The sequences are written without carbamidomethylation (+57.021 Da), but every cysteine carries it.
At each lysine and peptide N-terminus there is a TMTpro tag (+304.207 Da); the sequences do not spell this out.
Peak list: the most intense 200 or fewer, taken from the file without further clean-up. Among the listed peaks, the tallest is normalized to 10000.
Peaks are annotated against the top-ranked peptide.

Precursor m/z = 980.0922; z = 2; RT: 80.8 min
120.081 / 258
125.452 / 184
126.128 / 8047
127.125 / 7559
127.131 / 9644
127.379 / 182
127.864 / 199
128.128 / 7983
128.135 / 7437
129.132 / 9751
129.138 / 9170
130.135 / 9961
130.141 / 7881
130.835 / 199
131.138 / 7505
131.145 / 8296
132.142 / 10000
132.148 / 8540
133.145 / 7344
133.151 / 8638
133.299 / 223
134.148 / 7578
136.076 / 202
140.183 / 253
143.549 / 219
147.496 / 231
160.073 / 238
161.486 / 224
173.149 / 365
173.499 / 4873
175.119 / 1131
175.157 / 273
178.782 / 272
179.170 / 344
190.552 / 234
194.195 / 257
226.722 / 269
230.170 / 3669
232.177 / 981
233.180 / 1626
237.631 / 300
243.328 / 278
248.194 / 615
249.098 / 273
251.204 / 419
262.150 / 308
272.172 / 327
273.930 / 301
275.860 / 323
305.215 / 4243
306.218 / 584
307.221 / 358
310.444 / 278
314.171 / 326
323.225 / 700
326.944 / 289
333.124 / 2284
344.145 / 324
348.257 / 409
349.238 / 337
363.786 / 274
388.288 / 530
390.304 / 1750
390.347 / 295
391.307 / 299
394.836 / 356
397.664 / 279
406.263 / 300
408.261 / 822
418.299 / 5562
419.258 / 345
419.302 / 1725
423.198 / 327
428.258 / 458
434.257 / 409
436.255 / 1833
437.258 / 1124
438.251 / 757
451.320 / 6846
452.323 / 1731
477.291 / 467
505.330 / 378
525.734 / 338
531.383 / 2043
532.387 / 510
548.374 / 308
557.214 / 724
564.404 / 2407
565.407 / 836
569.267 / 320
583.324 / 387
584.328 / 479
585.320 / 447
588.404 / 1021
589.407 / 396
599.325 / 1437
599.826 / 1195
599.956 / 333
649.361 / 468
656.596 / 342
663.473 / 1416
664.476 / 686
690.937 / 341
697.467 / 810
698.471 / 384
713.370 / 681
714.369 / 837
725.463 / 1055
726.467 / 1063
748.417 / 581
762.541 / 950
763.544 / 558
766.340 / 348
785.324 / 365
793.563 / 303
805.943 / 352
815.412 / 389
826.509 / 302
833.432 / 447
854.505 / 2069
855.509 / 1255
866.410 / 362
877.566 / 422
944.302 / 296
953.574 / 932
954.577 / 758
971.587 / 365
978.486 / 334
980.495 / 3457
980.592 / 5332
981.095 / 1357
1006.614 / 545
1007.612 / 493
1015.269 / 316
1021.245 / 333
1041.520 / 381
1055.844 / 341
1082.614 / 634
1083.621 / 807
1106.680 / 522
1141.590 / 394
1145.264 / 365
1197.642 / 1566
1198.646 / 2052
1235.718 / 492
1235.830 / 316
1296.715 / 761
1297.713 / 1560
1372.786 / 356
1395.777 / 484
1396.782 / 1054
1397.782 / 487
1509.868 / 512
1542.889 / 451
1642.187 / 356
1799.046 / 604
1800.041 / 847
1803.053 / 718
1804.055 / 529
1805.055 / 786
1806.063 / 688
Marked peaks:
ion	m/z
reporter ion	126.128
reporter ion	127.125
reporter ion	127.131
reporter ion	128.128
reporter ion	128.135
reporter ion	129.132
reporter ion	129.138
reporter ion	130.135
reporter ion	130.141
reporter ion	131.138
reporter ion	131.145
reporter ion	132.142
reporter ion	132.148
reporter ion	133.145
reporter ion	133.151
reporter ion	134.148
cleaved tag	305.215
cleaved tag isotope	306.218
int(DVV)	314.171
int(VED)	344.145
a1	390.304
a1 isotope	391.307
b1	418.299
b1 isotope	419.302
int(GHEV)	423.198
y1	451.320
y1 isotope	452.323
b6^2	477.291
b2	531.383
b2 isotope	532.387
y2	564.404
y2 isotope	565.407
b3	588.404
b3 isotope	589.407
b8^2	599.325
b8^2 isotope	599.826
y3	663.473
y3 isotope	664.476
a4	697.467
a4 isotope	698.471
b4	725.463
y4	762.541
y4 isotope	763.544
a5	826.509
b5	854.505
b5 isotope	855.509
y5	877.566
b6	953.574
b6 isotope	954.577
p-NH3^2	971.587
y6	1006.614
y6 isotope	1007.612
b7	1082.614
b7 isotope	1083.621
b8	1197.642
b8 isotope	1198.646
b9	1296.715
b10	1395.777
Putative peptide: LLGHEVEDVVIK (0.99)
Modified residues: only the fixed ones | Elemental formula: C77[13C]14H153N17[15N]4O25 | Bonds covered: 11 of 11 | Protein match: Regulator of nonsense transcripts 1 (Upf1, A0A0U1RS25) | Residues: 451-462 | Organism: Rattus norvegicus

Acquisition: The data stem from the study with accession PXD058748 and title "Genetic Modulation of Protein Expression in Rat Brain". This one is from Rattus norvegicus. Sample details: material: whole brain. Enzyme: trypsin. For these measurements the instrument was Orbitrap Fusion and fragmentation was done by HCD.